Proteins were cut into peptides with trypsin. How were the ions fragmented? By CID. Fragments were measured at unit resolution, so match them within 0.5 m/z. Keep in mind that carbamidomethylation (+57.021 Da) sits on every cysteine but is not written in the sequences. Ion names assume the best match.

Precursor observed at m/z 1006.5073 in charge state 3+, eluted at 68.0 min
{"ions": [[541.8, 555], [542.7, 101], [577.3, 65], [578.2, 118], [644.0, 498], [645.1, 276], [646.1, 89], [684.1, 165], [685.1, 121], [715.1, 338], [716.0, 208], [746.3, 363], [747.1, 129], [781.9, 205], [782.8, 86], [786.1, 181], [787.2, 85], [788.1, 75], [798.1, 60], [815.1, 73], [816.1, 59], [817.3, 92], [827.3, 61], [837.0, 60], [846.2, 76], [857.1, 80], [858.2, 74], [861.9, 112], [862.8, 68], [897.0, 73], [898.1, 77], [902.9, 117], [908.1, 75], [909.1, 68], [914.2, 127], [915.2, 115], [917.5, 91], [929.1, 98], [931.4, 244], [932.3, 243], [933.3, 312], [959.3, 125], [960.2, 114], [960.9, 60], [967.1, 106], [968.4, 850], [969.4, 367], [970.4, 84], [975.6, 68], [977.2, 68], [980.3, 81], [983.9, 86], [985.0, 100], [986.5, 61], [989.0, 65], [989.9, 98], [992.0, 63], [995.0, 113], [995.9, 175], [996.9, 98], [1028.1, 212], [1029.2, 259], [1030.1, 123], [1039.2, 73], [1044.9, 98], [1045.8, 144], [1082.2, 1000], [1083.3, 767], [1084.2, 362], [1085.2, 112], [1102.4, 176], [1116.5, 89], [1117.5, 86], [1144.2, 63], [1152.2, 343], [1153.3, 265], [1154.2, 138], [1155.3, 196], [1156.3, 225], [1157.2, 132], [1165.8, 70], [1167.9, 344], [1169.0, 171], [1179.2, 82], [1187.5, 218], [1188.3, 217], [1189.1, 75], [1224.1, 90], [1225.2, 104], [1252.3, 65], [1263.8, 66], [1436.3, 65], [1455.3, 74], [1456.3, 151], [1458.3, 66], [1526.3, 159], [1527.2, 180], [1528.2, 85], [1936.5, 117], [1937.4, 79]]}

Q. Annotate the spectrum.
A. y12++ = 541.8; y6+ = 644.0; y6+ isotope = 645.1; b6+ = 684.1; y7+ = 715.1; y17++ = 746.3; y18++ = 781.9; y8+ = 786.1; b7-NH3+ = 798.1; b7+ = 815.1; y19++ = 817.3; y20++ = 846.2; y9+ = 857.1; b19++ = 861.9; y22++ = 902.9; y10+ = 914.2; b8+ = 929.1; y23++ = 931.4; b21++ = 933.3; b22-H2O++ = 959.3; y24++ or y11-H2O+ = 967.1; b22++ = 968.4; b9+ = 1028.1; y26++ = 1044.9; y12+ = 1082.2; y12+ isotope = 1083.3; y27++ = 1102.4; b26++ = 1116.5; b27++ = 1152.2; y13+ = 1153.3; y13+ isotope = 1154.2; b11+ = 1156.3; b11+ isotope = 1157.2; y28++ = 1167.9; b28++ = 1187.5; y29++ = 1224.1; b13-H2O+ = 1252.3; b16+ = 1455.3; b17+ = 1526.3; b17+ isotope = 1527.2

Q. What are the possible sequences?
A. NVEDLIMNVGAGGGGAAPVAAAPAGAAAPAAEEK - 99%

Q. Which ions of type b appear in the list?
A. b6, b7, b8, b9, b11, b16, b17, b19, b21, b22, b26, b27 and b28.